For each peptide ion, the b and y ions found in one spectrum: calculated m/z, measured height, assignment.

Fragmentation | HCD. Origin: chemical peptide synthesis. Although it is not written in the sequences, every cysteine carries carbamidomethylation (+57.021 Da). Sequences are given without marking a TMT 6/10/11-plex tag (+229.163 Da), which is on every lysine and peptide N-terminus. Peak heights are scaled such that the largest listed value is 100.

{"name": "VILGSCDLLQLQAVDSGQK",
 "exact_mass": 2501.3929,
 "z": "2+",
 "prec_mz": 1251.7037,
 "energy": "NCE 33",
 "x": [329.24, 376.28, 442.32, 504.33, 555.41, 561.36, 612.43, 648.39, 699.46, 763.41, 859.49, 862.48, 933.52, 974.52, 1061.58, 1087.60, 1174.66, 1200.69, 1302.72, 1328.74, 1415.81, 1441.83, 1528.89, 1569.89, 1640.92, 1643.92, 1739.99, 1803.95, 1855.02, 1948.00],
 "I": [61, 37, 70, 10, 56, 24, 21, 100, 17, 49, 8, 26, 39, 51, 29, 29, 29, 29, 19, 23, 9, 11, 11, 6, 4, 2, 3, 2, 5, 3],
 "annotation": ["b1", "y1", "b2", "y2", "b3", "y3", "b4", "y4", "b5", "y5", "b6", "y6", "y7", "b7", "y8", "b8", "y9", "b9", "y10", "b10", "y11", "b11", "y12", "b12", "b13", "y13", "b14", "y14", "b15", "y16"]}

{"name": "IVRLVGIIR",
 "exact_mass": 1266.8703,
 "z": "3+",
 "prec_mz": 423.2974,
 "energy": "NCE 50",
 "x": [175.12, 288.20, 299.72, 343.25, 356.26, 401.29, 405.79, 434.30, 442.32, 458.31, 557.38, 598.42, 670.46, 867.60],
 "I": [99, 14, 36, 100, 4, 4, 3, 7, 34, 28, 19, 3, 11, 2],
 "annotation": ["y1", "y2", "b3++", "b1", "b4++", "y3", "b5++", "b6++", "b2", "y4", "y5", "b3", "y6", "b6"]}

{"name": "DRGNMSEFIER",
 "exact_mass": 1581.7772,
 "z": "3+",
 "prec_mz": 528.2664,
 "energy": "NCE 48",
 "x": [175.12, 251.15, 304.16, 336.68, 345.20, 347.18, 390.70, 402.21, 417.25, 445.72, 510.24, 558.32, 564.31, 583.78, 619.80, 672.36, 693.36, 780.39, 890.44, 911.43, 1019.48, 1025.47, 1082.49],
 "I": [100, 7, 15, 13, 19, 2, 1, 6, 14, 18, 41, 3, 20, 4, 2, 3, 10, 14, 2, 2, 8, 2, 3],
 "annotation": ["y1", "b2++", "y2", "b4++", "b1", "y5++", "y6++", "b5++", "y3", "b6++", "b7++", "b3", "y4", "b8++", "y10++", "b4", "y5", "y6", "b6", "y7", "b7", "y8", "y9"]}

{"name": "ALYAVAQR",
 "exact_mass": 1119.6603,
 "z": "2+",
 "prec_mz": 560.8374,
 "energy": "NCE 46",
 "x": [175.12, 301.21, 303.18, 374.21, 414.29, 473.28, 544.32, 577.35, 648.39, 707.38, 747.46, 818.50, 820.47],
 "I": [74, 64, 15, 15, 74, 10, 12, 100, 94, 10, 19, 3, 8],
 "annotation": ["y1", "b1", "y2", "y3", "b2", "y4", "y5", "b3", "b4", "y6", "b5", "b6", "y7"]}

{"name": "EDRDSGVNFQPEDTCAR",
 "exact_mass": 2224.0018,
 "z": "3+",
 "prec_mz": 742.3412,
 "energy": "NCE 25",
 "x": [373.19, 424.68, 507.23, 551.77, 625.30, 689.33, 848.36, 859.89],
 "I": [22, 11, 44, 11, 22, 100, 67, 67],
 "annotation": ["b4++", "y7++", "y4", "b8++", "b9++", "b10++", "y7", "b13++"]}

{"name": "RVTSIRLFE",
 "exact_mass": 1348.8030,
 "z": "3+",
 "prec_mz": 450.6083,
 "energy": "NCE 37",
 "x": [148.06, 193.64, 293.70, 295.13, 337.21, 393.76, 471.81, 485.34, 564.31, 677.40, 764.43, 786.50, 865.48, 964.55],
 "I": [100, 88, 6, 69, 56, 69, 25, 6, 44, 50, 88, 19, 50, 31],
 "annotation": ["y1", "b1++", "b3++", "y2", "b4++", "b5++", "b6++", "b2", "y4", "y5", "y6", "b5", "y7", "y8"]}

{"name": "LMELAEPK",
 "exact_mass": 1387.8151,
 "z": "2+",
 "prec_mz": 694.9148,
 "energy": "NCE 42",
 "x": [343.25, 376.28, 473.33, 474.29, 602.37, 603.34, 673.41, 716.42, 786.49, 787.46, 915.53, 916.50, 1046.58],
 "I": [56, 19, 100, 17, 7, 42, 9, 25, 5, 22, 3, 16, 2],
 "annotation": ["b1", "y1", "y2", "b2", "y3", "b3", "y4", "b4", "y5", "b5", "y6", "b6", "y7"]}